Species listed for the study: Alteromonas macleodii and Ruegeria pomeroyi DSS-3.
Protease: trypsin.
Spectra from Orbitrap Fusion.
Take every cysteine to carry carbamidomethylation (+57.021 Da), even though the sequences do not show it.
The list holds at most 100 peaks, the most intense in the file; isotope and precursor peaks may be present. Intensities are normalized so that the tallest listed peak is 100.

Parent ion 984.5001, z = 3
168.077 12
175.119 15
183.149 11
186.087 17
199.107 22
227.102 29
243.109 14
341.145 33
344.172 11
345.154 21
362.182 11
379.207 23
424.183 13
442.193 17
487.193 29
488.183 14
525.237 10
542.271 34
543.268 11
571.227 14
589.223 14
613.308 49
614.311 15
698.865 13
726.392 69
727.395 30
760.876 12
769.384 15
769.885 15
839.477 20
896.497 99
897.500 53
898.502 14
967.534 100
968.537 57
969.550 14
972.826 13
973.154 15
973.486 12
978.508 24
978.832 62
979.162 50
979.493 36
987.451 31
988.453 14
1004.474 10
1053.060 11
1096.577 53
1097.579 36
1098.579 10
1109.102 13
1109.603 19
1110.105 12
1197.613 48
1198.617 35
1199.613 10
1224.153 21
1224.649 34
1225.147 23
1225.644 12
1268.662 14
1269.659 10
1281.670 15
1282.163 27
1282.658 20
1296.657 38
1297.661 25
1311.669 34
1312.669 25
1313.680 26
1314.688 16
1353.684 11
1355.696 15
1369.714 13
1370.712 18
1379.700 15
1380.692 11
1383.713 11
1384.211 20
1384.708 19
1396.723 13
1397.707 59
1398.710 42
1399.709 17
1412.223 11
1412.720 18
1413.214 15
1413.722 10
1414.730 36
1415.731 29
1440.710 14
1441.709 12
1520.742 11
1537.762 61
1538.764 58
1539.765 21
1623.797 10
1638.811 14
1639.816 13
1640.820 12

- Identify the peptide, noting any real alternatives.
  QGGFDTELRPIVTPENTEAGILAYGFR - confident

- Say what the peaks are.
  168.077 b2-H2O, 175.119 y1, 186.087 b2, 199.107 int TP, 227.102 int PE, 243.109 b3, 341.145 int PEN, 362.182 y3-NH3, 379.207 y3, 442.193 int TPEN, 487.193 b5-H2O, 542.271 y4, 589.223 b6-NH3, 613.308 y5, 614.311 y5 M+1, 698.865 b13-H2O^2+, 726.392 y6, 727.395 y6 M+1, 760.876 y14-NH3^2+, 769.384 y14^2+, 769.885 y14^2+ M+1, 839.477 y7, 896.497 y8, 897.500 y8 M+1, 898.502 y8 M+2, 967.534 y9, 968.537 y9 M+1, 978.832 precursor-NH3^3+, 979.162 precursor-NH3^3+ M+1, 979.493 precursor-NH3^3+ M+2, 987.451 b9-NH3, 988.453 b9-NH3 M+1, 1004.474 b9, 1096.577 y10, 1097.579 y10 M+1, 1098.579 y10 M+2, 1109.102 y20^2+, 1109.603 y20^2+ M+1, 1110.105 y20^2+ M+2, 1224.153 y22^2+, 1224.649 y22^2+ M+1, 1225.147 y22^2+ M+2, 1225.644 y22^2+ M+3, 1281.670 y23^2+, 1282.163 y23^2+ M+1, 1282.658 y23^2+ M+2, 1296.657 b12-NH3, 1297.661 b12-NH3 M+1, 1311.669 y12, 1312.669 y12 M+1, 1313.680 b12, 1314.688 b12 M+1, 1383.713 y25^2+, 1384.211 y25^2+ M+1, 1384.708 y25^2+ M+2, 1396.723 b13-H2O, 1397.707 b13-NH3, 1398.710 b13-NH3 M+1, 1399.709 b13-NH3 M+2, 1412.223 y26^2+, 1412.720 y26^2+ M+1, 1413.214 y26^2+ M+2, 1413.722 y26^2+ M+3, 1414.730 b13, 1415.731 b13 M+1, 1440.710 y13, 1441.709 y13 M+1, 1520.742 y14-NH3, 1537.762 y14, 1538.764 y14 M+1, 1539.765 y14 M+2, 1623.797 b15-NH3, 1638.811 y15, 1639.816 y15 M+1, 1640.820 y15 M+2

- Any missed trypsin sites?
  Missed cleavages: none.

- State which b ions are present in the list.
  b2, b3, b9, b12 and b13.

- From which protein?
  Lipoprotein, putative (SPO2166, Q5LRG2, Ruegeria pomeroyi), residues 99 to 125.

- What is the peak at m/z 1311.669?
  m/z 1311.669 corresponds to y12, i.e. the last 12 residues (NTEAGILAYGFR), charge 1+.